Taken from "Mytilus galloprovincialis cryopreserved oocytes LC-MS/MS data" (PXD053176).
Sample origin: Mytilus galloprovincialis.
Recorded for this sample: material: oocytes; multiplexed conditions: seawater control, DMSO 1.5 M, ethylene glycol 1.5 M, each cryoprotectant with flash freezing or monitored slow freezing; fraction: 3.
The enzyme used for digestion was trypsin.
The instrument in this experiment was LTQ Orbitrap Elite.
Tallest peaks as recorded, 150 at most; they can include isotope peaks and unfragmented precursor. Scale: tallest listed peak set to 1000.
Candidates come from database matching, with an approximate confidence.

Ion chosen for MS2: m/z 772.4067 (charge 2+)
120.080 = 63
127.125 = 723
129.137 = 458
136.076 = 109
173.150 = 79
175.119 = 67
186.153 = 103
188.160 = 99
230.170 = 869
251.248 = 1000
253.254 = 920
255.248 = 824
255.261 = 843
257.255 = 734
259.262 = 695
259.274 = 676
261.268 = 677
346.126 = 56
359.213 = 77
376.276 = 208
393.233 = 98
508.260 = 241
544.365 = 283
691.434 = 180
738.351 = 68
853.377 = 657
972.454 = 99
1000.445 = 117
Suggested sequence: [TMT6plex]-YDTEDFPAK[TMT6plex]
Confidence: almost certain
Alternative assignments: -
Elemental formula: C65[13C]8H108N12[15N]2O22; Precursor mass error: +1.1 ppm; Bond coverage: 6 of 8; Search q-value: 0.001; Observed mass: 1542.799 Da; Residues whose order the peaks leave open: T3-E4, P7-A8
Assignments: immonium F at 120.080, reporter ion at 127.125, reporter ion at 129.137, immonium Y at 136.076, whole tag at 230.170, internal-DTE at 346.126, y1 at 376.276, b1 at 393.233, b2 at 508.260, y3 at 544.365, y4 at 691.434, b4 at 738.351, b5 at 853.377, a6 at 972.454, b6 at 1000.445